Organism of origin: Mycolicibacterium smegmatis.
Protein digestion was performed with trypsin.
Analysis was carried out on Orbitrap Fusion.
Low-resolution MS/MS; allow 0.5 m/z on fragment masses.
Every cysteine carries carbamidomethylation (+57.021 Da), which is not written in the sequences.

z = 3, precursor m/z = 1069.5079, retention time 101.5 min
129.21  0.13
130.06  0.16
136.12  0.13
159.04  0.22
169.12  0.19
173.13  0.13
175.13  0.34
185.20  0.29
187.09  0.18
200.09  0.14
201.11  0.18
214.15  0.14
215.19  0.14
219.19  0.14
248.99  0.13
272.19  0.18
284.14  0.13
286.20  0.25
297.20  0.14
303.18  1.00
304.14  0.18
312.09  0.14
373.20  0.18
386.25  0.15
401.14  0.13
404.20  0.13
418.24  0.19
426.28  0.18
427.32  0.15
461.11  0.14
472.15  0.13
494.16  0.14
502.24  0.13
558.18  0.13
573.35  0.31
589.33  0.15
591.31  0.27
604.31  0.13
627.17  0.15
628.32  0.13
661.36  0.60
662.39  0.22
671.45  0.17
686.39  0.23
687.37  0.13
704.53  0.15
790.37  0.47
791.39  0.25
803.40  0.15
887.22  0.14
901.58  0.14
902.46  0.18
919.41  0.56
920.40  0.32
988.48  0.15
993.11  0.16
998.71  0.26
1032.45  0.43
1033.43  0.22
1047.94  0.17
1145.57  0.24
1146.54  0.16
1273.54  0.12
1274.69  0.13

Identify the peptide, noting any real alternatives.
TLAM[Oxidation]SAIVGGALGDEAGQQM[Oxidation]QLLEEGWDQR (confidence 99%)

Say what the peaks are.
y2+ = 303.18, y5+ = 661.36, y7+ = 919.41, y6+ = 790.37, y8+ = 1032.45, y1+ = 175.13, y7+ isotope = 920.40, y9++ or b6-H2O+ = 573.35, b6+ = 591.31, b3+ = 286.20, y6+ isotope = 791.39, y9+ = 1145.57, b7-H2O+ = 686.39, y8+ isotope = 1033.43, Imm-W = 159.04, y5+ isotope = 662.39, y3+ = 418.24, a2+ = 187.09, y9+ isotope = 1146.54, b7+ = 704.53, b8+ = 803.40, b11+ = 988.48, y4+ = 604.31, b7-H2O+ isotope = 687.37, b5-H2O+ = 502.24, y10+ or b25++ = 1273.54